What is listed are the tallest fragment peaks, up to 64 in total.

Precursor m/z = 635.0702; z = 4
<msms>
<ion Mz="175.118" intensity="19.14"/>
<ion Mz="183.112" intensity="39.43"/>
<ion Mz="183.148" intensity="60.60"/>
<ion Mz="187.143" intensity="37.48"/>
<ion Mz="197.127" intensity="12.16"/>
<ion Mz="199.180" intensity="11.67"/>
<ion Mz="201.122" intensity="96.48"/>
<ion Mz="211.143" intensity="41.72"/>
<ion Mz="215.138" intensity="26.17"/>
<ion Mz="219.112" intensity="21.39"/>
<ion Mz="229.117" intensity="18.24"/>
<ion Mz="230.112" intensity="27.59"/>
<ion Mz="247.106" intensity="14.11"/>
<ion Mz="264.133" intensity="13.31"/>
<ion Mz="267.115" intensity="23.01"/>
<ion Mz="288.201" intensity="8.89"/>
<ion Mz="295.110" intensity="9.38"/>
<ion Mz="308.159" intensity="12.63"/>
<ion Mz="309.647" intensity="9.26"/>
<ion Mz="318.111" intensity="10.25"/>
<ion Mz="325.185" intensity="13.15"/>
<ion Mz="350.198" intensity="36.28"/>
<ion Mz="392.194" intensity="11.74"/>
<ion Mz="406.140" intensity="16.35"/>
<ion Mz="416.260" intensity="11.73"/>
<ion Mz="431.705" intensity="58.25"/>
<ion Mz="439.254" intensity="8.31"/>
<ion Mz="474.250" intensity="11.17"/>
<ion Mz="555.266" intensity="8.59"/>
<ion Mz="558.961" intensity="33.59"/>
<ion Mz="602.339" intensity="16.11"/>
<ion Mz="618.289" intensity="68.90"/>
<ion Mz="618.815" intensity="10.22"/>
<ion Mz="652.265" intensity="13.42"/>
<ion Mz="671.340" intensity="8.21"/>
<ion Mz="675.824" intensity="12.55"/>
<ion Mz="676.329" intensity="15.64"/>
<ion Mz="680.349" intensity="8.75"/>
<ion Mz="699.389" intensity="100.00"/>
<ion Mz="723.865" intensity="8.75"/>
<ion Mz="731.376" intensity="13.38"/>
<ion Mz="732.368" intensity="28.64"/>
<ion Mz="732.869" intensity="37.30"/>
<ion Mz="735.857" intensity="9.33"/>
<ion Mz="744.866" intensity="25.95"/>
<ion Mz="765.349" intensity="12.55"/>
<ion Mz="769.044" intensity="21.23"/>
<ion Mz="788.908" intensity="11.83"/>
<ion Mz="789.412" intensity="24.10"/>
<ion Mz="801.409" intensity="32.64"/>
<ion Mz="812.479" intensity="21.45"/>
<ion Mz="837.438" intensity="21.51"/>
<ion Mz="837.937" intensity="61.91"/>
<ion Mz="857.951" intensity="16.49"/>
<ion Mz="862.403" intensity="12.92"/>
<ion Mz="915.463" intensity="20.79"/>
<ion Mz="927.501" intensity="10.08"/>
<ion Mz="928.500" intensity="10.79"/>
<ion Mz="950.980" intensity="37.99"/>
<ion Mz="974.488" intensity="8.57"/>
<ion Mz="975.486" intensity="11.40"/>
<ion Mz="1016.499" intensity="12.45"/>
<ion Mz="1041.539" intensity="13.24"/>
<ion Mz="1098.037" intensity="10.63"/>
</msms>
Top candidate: LTQYMADILEEQKDKLPENMK (99%)
Mods: none
Chemical formula: C110H181N27O37S2
Monoisotopic mass: 2536.2553 Da
Bond coverage: 13 of 20
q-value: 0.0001
Protein match: V-type proton ATPase subunit C (TRIADDRAFT_19844, B3RKI5)
Position in protein: 75-95
Residues the ladder does not order: L1-T2, E11-K13, D14-K15, P17-E18, N19-K21
What each peak is:
a2 187.143
b2-H2O 197.127
b2 215.138
y5++ 309.647
int(MAD) 318.111
b3-H2O 325.185
y3 392.194
y5 618.289
y11-H2O++ 671.340
y11++ 680.349
y6 731.376
y18+++ 732.368
y12-H2O++ 735.857
y12++ 744.866
y13++ 801.409
y14++ 857.951
y15++ 915.463
y16++ 950.980
y8 974.488
y17++ 1016.499
y18++ 1098.037

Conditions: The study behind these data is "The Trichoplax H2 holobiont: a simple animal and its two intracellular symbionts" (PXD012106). The sample analysed here came from Trichoplax sp. H2. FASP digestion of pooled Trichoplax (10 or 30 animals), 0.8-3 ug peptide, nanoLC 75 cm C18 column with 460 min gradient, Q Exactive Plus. Conditions of this sample: material: whole animals. Enzyme: trypsin. Method used for fragmentation: HCD.